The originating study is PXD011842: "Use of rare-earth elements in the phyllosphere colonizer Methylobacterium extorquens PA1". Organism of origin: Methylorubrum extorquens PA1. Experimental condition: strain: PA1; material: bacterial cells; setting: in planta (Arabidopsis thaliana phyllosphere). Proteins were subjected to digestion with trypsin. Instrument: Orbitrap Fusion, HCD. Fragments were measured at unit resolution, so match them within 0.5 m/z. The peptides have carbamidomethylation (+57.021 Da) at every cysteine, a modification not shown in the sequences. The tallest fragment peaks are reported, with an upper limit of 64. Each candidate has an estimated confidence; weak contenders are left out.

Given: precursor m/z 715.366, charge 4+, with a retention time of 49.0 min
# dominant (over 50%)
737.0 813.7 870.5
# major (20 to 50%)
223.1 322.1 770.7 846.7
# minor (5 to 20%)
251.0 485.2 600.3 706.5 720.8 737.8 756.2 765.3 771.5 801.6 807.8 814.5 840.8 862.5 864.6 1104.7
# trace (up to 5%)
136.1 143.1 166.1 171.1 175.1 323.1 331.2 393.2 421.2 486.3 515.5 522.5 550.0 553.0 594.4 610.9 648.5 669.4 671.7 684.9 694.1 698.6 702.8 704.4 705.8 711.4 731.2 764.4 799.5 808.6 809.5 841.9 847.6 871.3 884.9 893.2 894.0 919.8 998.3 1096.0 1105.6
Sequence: SYAVETPVNEQVNLREENVQVERR 0.99
Formula: C120H196N38O43
Theoretical neutral mass: 2857.4318 Da
Matched intensity: 64%
Precursor neutral mass: 2857.435 Da
Identified fragments: Imm-Y 136.1 | y1 175.1 | a2 223.1 | b2 251.0 | b3 322.1 | y2 331.2 | b4 421.2 | y5-18 669.4 | y18(3+) 737.0 | y19(3+) 770.7 | y20-18(3+) or y20-17(3+) 807.8 | y20(3+) 813.7 | y21(3+) 846.7 | y22(3+) 870.5 | y18(2+) 1104.7